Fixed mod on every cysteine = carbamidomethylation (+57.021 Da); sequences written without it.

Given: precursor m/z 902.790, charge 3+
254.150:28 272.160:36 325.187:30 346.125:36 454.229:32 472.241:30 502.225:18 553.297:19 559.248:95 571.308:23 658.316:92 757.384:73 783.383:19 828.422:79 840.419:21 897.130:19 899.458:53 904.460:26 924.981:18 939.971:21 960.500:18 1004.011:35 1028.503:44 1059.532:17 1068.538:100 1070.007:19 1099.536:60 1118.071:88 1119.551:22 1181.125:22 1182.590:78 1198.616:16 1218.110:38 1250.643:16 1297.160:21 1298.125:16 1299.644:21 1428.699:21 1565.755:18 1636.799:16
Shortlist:
#1 LGTAEVESALVAHETVAEAAVVGRPDD (0.99)
Formula: C115H188N32O43; Calculated mass: 2705.3508 Da; Matched intensity: 92%; Cleavages seen: 21 of 26; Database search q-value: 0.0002; Source protein: Acetyl-coenzyme A synthetase (acsA, Q1D984); Residues: 540-566; Order taken from the database: L1-T3, L10-V11, P25-D27
Annotation: 254.150 b3-H2O; 272.160 b3; 325.187 b4-H2O; 346.125 y3; 454.229 b5-H2O; 472.241 b5; 502.225 y4; 553.297 b6-H2O; 559.248 y5; 571.308 b6; 658.316 y6; 757.384 y7; 783.383 y15^2; 828.422 y8; 840.419 b9-H2O; 899.458 y9; 904.460 b18^2; 924.981 y18^2; 939.971 b19^2; 960.500 y19^2; 1004.011 y20^2; 1028.503 y10; 1059.532 y21-H2O^2; 1068.538 y21^2; 1099.536 y11; 1118.071 y22^2; 1181.125 b24^2; 1182.590 y23^2; 1198.616 y12; 1218.110 y24^2; 1299.644 y13; 1428.699 y14; 1565.755 y15; 1636.799 y16

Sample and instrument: This one is from Myxococcus xanthus DK 1622. Experimental condition: strain: DK1622 background; material: cells. The digest was prepared with trypsin. Mass spectrometer: Orbitrap Exploris 480. Fragmentation method: HCD.